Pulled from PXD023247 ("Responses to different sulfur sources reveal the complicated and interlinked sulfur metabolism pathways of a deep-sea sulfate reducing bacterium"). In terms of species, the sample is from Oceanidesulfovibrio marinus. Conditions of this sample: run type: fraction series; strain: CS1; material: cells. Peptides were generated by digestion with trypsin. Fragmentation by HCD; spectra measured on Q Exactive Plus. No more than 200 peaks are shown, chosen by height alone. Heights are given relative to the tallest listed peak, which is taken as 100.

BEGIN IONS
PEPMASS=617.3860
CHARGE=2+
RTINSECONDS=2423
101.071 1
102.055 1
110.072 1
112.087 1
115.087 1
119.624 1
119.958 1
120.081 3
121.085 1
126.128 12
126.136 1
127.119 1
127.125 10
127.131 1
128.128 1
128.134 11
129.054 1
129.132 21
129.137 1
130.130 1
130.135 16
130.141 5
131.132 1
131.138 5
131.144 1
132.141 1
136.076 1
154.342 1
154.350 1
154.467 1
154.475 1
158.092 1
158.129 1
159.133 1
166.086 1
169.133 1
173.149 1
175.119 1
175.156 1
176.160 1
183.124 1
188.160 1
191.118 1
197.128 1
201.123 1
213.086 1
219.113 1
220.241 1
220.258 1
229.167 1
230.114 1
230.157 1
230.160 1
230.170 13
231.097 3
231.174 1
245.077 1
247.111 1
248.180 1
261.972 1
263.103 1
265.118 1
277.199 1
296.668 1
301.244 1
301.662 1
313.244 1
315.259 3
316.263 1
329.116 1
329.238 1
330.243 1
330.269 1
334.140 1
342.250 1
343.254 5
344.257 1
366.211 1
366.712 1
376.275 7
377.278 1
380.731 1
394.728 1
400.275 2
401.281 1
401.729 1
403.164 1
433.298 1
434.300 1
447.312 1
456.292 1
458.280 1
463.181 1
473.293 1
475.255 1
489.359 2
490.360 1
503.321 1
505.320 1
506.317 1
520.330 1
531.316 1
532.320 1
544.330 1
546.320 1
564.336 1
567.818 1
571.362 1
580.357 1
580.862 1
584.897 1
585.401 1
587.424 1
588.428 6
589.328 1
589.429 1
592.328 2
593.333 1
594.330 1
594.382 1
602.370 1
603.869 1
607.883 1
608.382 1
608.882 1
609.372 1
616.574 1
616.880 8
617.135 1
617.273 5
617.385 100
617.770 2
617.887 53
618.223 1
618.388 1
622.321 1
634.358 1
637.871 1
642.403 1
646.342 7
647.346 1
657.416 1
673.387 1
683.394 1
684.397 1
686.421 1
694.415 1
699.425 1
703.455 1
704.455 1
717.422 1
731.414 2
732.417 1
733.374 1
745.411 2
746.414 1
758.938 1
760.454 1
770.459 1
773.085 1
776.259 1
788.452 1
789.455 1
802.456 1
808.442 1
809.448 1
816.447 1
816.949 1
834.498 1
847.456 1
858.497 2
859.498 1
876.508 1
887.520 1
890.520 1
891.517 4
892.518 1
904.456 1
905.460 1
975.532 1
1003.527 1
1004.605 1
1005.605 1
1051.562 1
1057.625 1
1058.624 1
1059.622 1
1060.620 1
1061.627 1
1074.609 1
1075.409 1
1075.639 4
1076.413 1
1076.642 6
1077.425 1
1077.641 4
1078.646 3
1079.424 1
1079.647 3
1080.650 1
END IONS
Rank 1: (tmt)-LGMDVIK(tmt) [0.99]
Chemical formula: C50[13C]8H102N10[15N]2O14S
Calculated mass: 1232.7568 Da
Cleavages seen: 6 of 6
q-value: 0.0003
Measured neutral mass: 1232.757 Da
Assignments:
y1 376.275
y2 489.359
y3 588.428
y4 703.455
y5 834.498
y6 891.517
b1 343.254
b2 400.275
b3 531.316
b4 646.342
b5 745.411
b6 858.497
a1 315.259
a3 503.321
prec-H2O^2 608.382
prec^2 617.385
internal-GMDV 403.164
cleaved tag 230.170
reporter ion 126.128
reporter ion 126.136
reporter ion 127.119
reporter ion 127.125
reporter ion 127.131
reporter ion 128.128
reporter ion 128.134
reporter ion 129.132
reporter ion 129.137
reporter ion 130.130
reporter ion 130.135
reporter ion 130.141
reporter ion 131.132
reporter ion 131.138
reporter ion 131.144
reporter ion M+1 132.141
cleaved tag M+1 231.174
a1 M+1 316.263
b1 M+1 344.257
y1 M+1 377.278
b2 M+1 401.281
y2 M+1 490.360
b3 M+1 532.320
y3 M+1 589.429
prec-H2O^2 M+1 608.882
prec^2 M+1 617.887
prec^2 M+2 618.388
b4 M+1 647.346
y4 M+1 704.455
b5 M+1 746.414
b6 M+1 859.498
y6 M+1 892.518